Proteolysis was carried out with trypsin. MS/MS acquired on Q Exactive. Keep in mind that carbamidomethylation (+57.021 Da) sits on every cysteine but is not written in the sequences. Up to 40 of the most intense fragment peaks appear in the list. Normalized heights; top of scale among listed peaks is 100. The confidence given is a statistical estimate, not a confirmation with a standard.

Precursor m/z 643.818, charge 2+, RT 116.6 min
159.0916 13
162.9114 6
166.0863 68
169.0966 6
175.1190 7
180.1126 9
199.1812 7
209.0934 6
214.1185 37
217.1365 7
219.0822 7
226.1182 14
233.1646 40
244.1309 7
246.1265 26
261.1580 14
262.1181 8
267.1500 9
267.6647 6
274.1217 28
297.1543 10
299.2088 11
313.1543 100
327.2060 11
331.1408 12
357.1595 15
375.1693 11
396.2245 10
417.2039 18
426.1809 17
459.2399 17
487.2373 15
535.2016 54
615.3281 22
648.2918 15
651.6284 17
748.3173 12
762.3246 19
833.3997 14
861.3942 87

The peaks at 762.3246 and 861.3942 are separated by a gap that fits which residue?
The match is valine (V): gap 99.0696, residue mass 99.0684.

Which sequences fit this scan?
MDKCIGGVIFF
Estimated confidence: confident
Competing matches: -

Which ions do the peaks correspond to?
166.09 (y1); 313.15 (y2); 375.17 (b3); 535.20 (b4); 762.32 (b7); 861.39 (b8); 357.16 (b3-H2O); 219.08 (a2); 833.40 (a8); 214.12 (internal GGV); 233.16 (internal IF-CO); 244.13 (internal DK); 246.13 (internal CI-CO); 261.16 (internal IF); 274.12 (internal CI); 331.14 (internal CIG); 459.24 (internal KCIG)

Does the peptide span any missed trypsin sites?
Missed after K3; count 1.

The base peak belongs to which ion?
The m/z 313.1543 peak is y2, meaning the last 2 residues (FF), charge 1+.